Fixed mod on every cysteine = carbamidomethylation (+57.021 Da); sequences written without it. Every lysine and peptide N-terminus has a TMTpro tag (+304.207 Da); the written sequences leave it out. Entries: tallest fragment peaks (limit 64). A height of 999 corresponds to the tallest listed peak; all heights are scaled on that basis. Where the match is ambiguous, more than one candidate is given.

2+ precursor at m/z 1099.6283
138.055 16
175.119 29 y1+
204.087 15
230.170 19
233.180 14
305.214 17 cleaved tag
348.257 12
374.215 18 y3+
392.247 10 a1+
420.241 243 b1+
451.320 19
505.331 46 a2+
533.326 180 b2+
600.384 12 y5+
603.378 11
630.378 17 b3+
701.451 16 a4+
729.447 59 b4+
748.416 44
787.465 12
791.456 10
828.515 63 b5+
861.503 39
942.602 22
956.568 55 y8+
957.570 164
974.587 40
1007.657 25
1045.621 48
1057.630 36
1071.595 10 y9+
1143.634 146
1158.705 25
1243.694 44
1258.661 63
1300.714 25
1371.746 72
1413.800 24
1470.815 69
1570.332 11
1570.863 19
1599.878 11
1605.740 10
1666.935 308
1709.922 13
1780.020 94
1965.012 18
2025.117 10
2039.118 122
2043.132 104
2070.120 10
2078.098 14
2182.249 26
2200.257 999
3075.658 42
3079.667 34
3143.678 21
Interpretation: DIPVVIDADGLWLIAQR 99%
Modified residues: only the fixed ones
Share of listed intensity explained: 21%
Backbone bonds with an ion: 10 of 16
Protein: ATP-dependent (S)-NAD(P)H-hydrate dehydratase (Naxd, D4AAT7)
Residues: 171-187
Neutral mass: 2197.242 Da

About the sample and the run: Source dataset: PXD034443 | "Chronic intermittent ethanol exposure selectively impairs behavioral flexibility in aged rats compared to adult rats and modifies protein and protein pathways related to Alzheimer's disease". The sample was sourced from Rattus norvegicus. Peptides were produced with trypsin as the protease. MS instrument: Q Exactive HF.